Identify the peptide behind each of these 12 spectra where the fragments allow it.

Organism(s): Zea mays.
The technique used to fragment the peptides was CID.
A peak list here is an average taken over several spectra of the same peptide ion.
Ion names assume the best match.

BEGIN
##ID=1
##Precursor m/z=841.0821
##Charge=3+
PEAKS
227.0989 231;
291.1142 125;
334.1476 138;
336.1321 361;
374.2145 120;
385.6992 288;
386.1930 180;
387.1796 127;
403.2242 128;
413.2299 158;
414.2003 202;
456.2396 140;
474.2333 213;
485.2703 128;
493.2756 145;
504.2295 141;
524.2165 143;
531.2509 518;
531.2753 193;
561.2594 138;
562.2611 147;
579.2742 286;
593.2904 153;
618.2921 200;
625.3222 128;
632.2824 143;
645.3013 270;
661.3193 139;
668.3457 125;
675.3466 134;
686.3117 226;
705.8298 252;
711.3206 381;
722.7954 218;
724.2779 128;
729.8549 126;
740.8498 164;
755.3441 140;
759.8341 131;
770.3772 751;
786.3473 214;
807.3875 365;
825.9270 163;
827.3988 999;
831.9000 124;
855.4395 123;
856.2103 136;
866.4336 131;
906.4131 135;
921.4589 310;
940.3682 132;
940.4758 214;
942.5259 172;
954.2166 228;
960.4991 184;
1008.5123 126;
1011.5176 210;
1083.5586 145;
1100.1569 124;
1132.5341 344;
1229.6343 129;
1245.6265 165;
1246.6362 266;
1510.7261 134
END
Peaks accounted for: 334.15 -> b3-H2O | 385.70 -> y10^2+ | 386.19 -> y5-NH3 | 403.22 -> int(FAAL) | 413.23 -> int(LDLA) | 414.20 -> y11^2+ | 456.24 -> int(NLLD) | 474.23 -> y6 | 531.28 -> y7 | 561.26 -> b5-H2O | 562.26 -> b5-NH3 | 579.27 -> b5 | 675.35 -> b6-NH3 | 770.38 -> y10 | 807.39 -> b7 | 827.40 -> y11 | 906.41 -> y21-H2O^2+ | 940.48 -> y12 | 1011.52 -> y13 | 1229.63 -> y15 | 1510.73 -> b14
Interpretation: SYTNLLDLAEGN[Deamidated]FAALGPAAGAGGGGR
Probability: 90%

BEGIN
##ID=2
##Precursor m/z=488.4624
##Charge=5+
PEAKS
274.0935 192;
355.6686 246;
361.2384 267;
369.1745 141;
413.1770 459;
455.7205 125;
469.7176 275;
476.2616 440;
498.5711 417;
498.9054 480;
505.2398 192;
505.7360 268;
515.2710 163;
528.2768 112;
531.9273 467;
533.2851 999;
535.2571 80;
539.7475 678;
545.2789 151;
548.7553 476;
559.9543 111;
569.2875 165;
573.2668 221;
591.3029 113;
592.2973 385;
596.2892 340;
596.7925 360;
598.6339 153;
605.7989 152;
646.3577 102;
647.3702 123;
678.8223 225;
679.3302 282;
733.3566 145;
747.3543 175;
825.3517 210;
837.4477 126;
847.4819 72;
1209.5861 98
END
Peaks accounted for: 274.09 -> int(GDT) | 355.67 -> b6^2+ | 361.24 -> y3 | 369.17 -> b3 | 413.18 -> b7^2+ | 469.72 -> b8^2+ | 476.26 -> y4 | 498.57 -> b13^3+ | 498.91 -> b13^3+ isotope | 505.24 -> b9^2+ | 515.27 -> y5-H2O | 533.29 -> y5 | 539.75 -> b10-H2O^2+ | 545.28 -> a5 | 548.76 -> b10^2+ | 569.29 -> b15^3+ | 573.27 -> b5 | 596.29 -> b11-H2O^2+ | 596.79 -> b11-NH3^2+ | 646.36 -> y6 | 678.82 -> b12^2+ | 679.33 -> b12^2+ isotope | 747.35 -> b13^2+ | 825.35 -> b7 | 1209.59 -> b11
Interpretation: RPDGFHDLASLFHVISLGDTIK
Probability: 99%

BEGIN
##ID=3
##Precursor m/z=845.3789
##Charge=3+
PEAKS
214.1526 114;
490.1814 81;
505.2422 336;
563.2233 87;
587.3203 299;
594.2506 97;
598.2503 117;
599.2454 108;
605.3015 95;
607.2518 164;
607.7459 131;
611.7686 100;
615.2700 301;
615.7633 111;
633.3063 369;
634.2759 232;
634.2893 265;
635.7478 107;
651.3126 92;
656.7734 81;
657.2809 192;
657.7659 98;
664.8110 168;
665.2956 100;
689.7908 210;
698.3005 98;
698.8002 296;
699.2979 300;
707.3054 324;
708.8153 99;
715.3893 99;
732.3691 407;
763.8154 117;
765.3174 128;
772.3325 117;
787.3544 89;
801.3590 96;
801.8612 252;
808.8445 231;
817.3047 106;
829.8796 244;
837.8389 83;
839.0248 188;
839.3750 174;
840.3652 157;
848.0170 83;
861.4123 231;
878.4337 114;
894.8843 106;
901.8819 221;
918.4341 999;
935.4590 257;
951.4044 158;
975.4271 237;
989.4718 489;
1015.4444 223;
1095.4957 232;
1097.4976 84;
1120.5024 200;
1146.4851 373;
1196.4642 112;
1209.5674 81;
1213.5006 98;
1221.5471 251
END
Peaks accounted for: 505.24 -> y4 | 563.22 -> b10-H2O^2+ | 599.25 -> b11-NH3^2+ | 607.75 -> b11^2+ | 633.31 -> y5 | 657.28 -> b12^2+ | 698.80 -> b13-H2O^2+ | 699.30 -> b13-NH3^2+ | 732.37 -> y6 | 808.84 -> b15^2+ | 839.38 -> parent-H2O^3+ | 861.41 -> y7 | 901.88 -> b17^2+ | 918.43 -> y8 | 951.40 -> b18^2+ | 989.47 -> y9 | 1015.44 -> b19^2+ | 1120.50 -> y10 | 1146.49 -> y21^2+ | 1196.46 -> b11-H2O | 1221.55 -> y11
Interpretation: Q[Deamidated]IAC[Carbamidomethyl]GDSHC[Carbamidomethyl]LAVTMAGEVQSWGR
Probability: 90%

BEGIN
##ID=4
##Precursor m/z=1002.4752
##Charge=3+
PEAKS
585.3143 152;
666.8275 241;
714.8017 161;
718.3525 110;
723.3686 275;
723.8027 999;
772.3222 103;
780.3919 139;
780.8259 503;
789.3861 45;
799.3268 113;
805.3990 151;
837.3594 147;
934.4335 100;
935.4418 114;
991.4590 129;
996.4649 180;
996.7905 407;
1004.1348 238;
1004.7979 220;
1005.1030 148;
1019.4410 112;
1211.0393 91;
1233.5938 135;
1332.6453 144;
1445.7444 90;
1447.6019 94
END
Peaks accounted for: 585.31 -> b6 | 714.80 -> y14-H2O^2+ | 718.35 -> y6 | 723.80 -> y14^2+ | 772.32 -> y15-NH3^2+ | 780.83 -> y15^2+ | 789.39 -> y7 | 805.40 -> b8 | 837.36 -> y16^2+ | 934.43 -> b9 | 935.44 -> b9 isotope | 991.46 -> b10 | 996.46 -> parent-H2O^3+ | 996.79 -> parent-NH3^3+ | 1019.44 -> y9 | 1211.04 -> y23^2+ | 1233.59 -> b12 | 1332.65 -> b13 | 1445.74 -> b14
Interpretation: SVN[Deamidated]GLLGYEGLEVINPDGGTDDAEEEALK
Probability: 90%

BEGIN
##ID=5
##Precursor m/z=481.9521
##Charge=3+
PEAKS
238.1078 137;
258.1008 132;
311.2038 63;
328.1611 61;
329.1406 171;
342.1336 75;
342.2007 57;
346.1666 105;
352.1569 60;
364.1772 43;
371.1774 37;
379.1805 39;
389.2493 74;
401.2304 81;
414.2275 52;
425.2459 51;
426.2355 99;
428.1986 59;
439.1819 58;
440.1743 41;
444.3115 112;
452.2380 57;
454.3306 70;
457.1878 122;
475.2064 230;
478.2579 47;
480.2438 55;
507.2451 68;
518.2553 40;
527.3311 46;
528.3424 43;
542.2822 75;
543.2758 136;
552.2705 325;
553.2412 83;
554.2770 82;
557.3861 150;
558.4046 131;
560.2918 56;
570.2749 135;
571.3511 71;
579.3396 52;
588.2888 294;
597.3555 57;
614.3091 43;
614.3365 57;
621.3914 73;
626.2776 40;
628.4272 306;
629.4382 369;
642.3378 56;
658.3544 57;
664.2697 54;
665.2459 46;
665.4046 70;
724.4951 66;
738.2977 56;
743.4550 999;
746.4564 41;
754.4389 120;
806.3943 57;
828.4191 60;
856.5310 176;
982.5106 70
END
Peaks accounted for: 258.10 -> b3-H2O | 329.14 -> b4-H2O | 342.20 -> int(LLD) | 414.23 -> int(TAQL) | 444.31 -> y4 | 457.19 -> b5-H2O | 475.21 -> b5 | 557.39 -> y5 | 560.29 -> a6 | 570.27 -> b6-H2O | 588.29 -> b6 | 628.43 -> y6 | 743.46 -> y7 | 856.53 -> y8 | 982.51 -> b10-H2O
Interpretation: SSTAQLLDALLLAK
Probability: 90%

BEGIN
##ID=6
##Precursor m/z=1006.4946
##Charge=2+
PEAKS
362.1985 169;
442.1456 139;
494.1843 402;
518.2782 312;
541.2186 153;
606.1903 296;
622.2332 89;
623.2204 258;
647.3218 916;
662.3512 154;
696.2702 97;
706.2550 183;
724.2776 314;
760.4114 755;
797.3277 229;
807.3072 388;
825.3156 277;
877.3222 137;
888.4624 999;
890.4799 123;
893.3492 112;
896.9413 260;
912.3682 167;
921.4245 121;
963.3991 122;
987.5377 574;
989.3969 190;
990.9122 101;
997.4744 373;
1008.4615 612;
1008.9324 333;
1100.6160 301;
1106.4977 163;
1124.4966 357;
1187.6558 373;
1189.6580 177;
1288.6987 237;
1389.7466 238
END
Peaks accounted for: 362.20 -> y3 | 494.18 -> b4 | 518.28 -> y5 | 606.19 -> b5-NH3 | 623.22 -> b5 | 647.32 -> y6 | 696.27 -> a6 | 706.26 -> b6-H2O | 724.28 -> b6 | 760.41 -> y7 | 797.33 -> a7 | 807.31 -> b7-H2O | 825.32 -> b7 | 888.46 -> y8 | 896.94 -> y16-NH3^2+ | 912.37 -> b8 | 987.54 -> y9 | 997.47 -> parent-H2O^2+ | 1100.62 -> y10 | 1106.50 -> b10-H2O | 1124.50 -> b10 | 1187.66 -> y11 | 1288.70 -> y12 | 1389.75 -> y13
Interpretation: SN[Deamidated]QYETTSLVQIEGVNTK
Probability: 65%
Not ruled out: SNQ[Deamidated]YETTSLVQIEGVNTK (30%)

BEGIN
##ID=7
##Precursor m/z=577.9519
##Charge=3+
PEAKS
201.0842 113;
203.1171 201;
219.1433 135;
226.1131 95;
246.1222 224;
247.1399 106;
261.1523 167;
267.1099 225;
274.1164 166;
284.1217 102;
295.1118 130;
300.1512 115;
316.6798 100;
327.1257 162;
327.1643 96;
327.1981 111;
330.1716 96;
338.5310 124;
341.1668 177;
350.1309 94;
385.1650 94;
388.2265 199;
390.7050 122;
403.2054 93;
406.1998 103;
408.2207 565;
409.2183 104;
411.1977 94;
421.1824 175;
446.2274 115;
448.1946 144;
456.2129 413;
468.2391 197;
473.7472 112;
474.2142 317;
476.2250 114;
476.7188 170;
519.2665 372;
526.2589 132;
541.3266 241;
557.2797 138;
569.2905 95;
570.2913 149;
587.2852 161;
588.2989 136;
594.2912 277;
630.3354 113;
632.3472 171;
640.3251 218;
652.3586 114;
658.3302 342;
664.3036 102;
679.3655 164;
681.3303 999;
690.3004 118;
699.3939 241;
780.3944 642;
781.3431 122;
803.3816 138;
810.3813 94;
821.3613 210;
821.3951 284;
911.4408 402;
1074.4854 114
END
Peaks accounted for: 201.08 -> int(AE) | 246.12 -> int(SW-CO) | 261.15 -> y2 | 267.11 -> int(YM-CO) | 274.12 -> int(SW) | 284.12 -> b3-H2O | 295.11 -> int(YM) | 341.17 -> y5^2+ | 385.17 -> b4-H2O | 390.71 -> y6^2+ | 408.22 -> y3 | 409.22 -> y3 isotope | 421.18 -> int(SWF) | 448.19 -> int(WFN) | 456.21 -> y7^2+ | 474.21 -> b5 | 569.29 -> b6-H2O | 587.29 -> b6 | 594.29 -> y4 | 630.34 -> a7 | 640.33 -> b7-H2O | 658.33 -> b7 | 664.30 -> y5-NH3 | 681.33 -> y5 | 780.39 -> y6 | 803.38 -> b8-H2O | 821.40 -> b8 | 911.44 -> y7 | 1074.49 -> y8
Interpretation: TAETALAYMVSWFNK
Probability: 99%

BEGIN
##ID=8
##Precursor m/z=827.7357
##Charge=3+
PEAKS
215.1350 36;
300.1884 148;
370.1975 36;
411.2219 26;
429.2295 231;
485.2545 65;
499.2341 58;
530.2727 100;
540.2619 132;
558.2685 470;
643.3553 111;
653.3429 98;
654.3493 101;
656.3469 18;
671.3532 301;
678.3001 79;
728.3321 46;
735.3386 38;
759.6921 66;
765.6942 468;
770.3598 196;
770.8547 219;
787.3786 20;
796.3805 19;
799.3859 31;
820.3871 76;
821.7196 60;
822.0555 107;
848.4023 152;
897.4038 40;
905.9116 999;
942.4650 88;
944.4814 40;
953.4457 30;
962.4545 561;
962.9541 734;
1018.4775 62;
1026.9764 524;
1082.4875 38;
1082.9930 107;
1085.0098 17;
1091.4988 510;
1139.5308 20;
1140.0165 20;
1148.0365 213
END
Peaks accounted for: 300.19 -> b3 | 411.22 -> b4-H2O | 429.23 -> b4 | 485.25 -> int(IEEL) | 530.27 -> a5 | 540.26 -> b5-H2O | 558.27 -> b5 | 643.36 -> a6 | 653.34 -> b6-H2O | 671.35 -> b6 | 678.30 -> y11^2+ | 765.69 -> y20^3+ | 770.36 -> y13^2+ | 770.85 -> y13^2+ isotope | 796.38 -> y6 | 821.72 -> parent-H2O^3+ | 822.06 -> parent-NH3^3+ | 848.40 -> y15^2+ | 897.40 -> y16-NH3^2+ | 905.91 -> y16^2+ | 942.47 -> b9 | 953.45 -> y17-H2O^2+ | 962.45 -> y17^2+ | 962.95 -> y17^2+ isotope | 1026.98 -> y18^2+ | 1082.49 -> y19-H2O^2+ | 1082.99 -> y19-NH3^2+ | 1091.50 -> y19^2+ | 1139.53 -> y20-NH3^2+ | 1140.02 -> y20-NH3^2+ isotope | 1148.04 -> y20^2+
Interpretation: SVIEELN[Deamidated]GVALLSEDDHPNLC[Carbamidomethyl]R
Probability: 90%

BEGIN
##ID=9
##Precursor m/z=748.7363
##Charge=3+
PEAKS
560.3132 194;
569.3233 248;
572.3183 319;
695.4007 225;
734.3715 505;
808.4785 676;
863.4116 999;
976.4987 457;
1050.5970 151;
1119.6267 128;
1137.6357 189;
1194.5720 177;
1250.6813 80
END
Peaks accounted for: 695.40 -> b7 | 734.37 -> y6 | 808.48 -> b8 | 863.41 -> y7 | 976.50 -> y8 | 1050.60 -> b10 | 1119.63 -> b11-H2O | 1137.64 -> b11 | 1194.57 -> y10 | 1250.68 -> b12-H2O
Interpretation: PVIVASQLLESMIEYPTPTR
Probability: 90%

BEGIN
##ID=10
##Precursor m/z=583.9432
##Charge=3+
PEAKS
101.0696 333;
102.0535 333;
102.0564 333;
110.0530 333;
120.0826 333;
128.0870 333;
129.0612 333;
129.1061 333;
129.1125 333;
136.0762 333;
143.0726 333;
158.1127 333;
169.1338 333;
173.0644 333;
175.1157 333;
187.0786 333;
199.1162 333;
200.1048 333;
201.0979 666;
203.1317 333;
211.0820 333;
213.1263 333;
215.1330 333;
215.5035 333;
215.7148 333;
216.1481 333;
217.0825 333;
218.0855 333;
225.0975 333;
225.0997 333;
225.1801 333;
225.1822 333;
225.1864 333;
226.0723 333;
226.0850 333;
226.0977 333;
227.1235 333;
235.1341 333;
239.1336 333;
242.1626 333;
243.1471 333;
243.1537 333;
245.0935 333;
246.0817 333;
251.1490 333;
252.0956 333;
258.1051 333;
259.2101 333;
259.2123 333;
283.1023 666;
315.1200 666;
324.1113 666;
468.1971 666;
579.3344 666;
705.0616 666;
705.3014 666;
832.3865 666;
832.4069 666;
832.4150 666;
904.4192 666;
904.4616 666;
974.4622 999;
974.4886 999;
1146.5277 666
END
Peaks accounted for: 101.07 -> immonium Q | 120.08 -> immonium F | 129.11 -> a1 | 187.08 -> y2-NH3 | 315.12 -> y3-NH3 | 705.30 -> y7 | 832.39 -> b7 | 974.46 -> b9 | 1146.53 -> b11
Interpretation: RIFGDQDAAATTGNQQG
Probability: 90%

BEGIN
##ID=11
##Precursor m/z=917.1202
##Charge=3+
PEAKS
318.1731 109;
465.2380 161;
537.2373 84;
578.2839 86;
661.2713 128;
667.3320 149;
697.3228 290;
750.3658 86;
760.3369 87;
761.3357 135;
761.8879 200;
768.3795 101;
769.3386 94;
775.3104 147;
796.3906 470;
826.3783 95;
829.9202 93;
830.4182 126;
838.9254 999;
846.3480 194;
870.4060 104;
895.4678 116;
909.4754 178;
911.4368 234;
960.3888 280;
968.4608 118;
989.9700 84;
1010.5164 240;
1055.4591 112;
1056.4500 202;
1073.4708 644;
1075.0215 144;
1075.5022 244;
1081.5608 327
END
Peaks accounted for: 318.17 -> y3 | 465.24 -> y4 | 661.27 -> b7 | 697.32 -> y6 | 761.89 -> y15^2+ | 775.31 -> b8 | 796.39 -> y7 | 829.92 -> y17-H2O^2+ | 830.42 -> y17-NH3^2+ | 838.93 -> y17^2+ | 846.35 -> b9 | 895.47 -> y18^2+ | 909.48 -> y8 | 911.44 -> parent-NH3^3+ | 960.39 -> b10 | 1010.52 -> y9 | 1055.46 -> b11-H2O | 1056.45 -> b11-NH3 | 1073.47 -> b11 | 1081.56 -> y10
Interpretation: TASQSDANANLPGPGSSLATLVTMFGNK
Probability: 90%

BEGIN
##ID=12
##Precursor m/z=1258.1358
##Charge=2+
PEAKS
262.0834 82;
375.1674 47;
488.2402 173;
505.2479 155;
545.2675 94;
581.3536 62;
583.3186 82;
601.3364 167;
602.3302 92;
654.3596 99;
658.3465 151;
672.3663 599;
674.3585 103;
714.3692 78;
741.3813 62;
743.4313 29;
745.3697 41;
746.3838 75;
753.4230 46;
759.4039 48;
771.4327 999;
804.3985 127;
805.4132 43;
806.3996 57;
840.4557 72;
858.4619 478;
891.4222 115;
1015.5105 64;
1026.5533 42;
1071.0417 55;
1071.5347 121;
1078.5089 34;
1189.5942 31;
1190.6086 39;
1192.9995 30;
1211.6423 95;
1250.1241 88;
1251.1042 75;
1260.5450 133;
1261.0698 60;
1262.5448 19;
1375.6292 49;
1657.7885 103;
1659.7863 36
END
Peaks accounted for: 262.08 -> b2 | 375.17 -> b3 | 488.24 -> b4 | 505.25 -> y4 | 583.32 -> b5-H2O | 601.34 -> b5 | 602.33 -> b5 isotope | 654.36 -> b6-H2O | 672.37 -> b6 | 743.43 -> a7 | 745.37 -> y14^2+ | 753.42 -> b7-H2O | 771.43 -> b7 | 804.40 -> y7 | 805.41 -> y7 isotope | 840.46 -> b8-H2O | 858.46 -> b8 | 891.42 -> y8 | 1026.55 -> b10 | 1071.04 -> y21^2+ | 1071.53 -> y21^2+ isotope | 1189.59 -> y11 | 1190.61 -> y11 isotope | 1211.64 -> b12 | 1375.63 -> y13 | 1657.79 -> y16
Interpretation: TC[Carbamidomethyl]IILAVSPANADLANSDALQMAR
Probability: 99%